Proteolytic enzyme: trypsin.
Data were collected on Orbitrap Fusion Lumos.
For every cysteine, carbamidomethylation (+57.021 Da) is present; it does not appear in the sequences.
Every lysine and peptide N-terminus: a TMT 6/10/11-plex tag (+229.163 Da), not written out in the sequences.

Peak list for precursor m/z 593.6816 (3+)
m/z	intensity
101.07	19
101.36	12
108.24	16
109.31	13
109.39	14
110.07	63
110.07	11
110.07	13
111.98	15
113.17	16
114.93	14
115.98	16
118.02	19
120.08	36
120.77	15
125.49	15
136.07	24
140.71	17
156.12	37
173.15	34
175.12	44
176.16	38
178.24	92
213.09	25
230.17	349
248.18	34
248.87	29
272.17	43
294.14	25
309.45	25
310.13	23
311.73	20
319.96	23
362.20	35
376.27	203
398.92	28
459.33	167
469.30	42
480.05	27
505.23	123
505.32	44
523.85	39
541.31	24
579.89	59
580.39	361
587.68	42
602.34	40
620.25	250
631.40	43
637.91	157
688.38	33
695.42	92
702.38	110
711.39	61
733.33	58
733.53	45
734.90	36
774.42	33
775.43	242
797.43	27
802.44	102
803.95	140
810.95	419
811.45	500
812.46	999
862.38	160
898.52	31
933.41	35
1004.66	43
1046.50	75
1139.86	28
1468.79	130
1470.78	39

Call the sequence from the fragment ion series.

With m/z 593.6816 and charge 3+, the precursor has a neutral mass of 1778.023 Da.

b ladder, starting at 1.007 for a proton, read from the N-terminus:
b2 505.23: +504.22 = a mass that would fit C(+57.02) + D, after taking off the terminal +229.16
b3 620.25: +115.02 = D
b4 733.33: +113.08 = L/I
b5 862.38: +129.05 = E
b6 933.41: +71.03 = A
b7 1046.50: +113.09 = L/I
From the final b ion to the full peptide (MH+, water subtracted): 714.52 = maybe K(+229.16) + K(+229.16)

Sequence with mass gaps: <gap 504.22>DLEAL<gap 714.52>. L = Leu or Ile.

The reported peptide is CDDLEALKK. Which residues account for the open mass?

[+229.1629]-C[+57.0215]D weighs 504.221, for the gap of 504.22.
K[+229.1629]K[+229.1629] weighs 714.516, for the gap of 714.52.
Calculated mass 1778.022 Da; observed 1778.023 Da.

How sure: high
Ions assigned: 580.39: y6²⁺, 230.17: tag ion, 620.25: b3, 376.27: y1, 459.33: y4²⁺, 862.38: b5, 637.91: y7²⁺, 505.23: b2, 702.38: b8²⁺, 695.42: y8²⁺, 1046.50: b7, 733.33: b4, 733.53: y2, 587.68: parent-H2O³⁺, 523.85: y5²⁺, 362.20: a1, 933.41: b6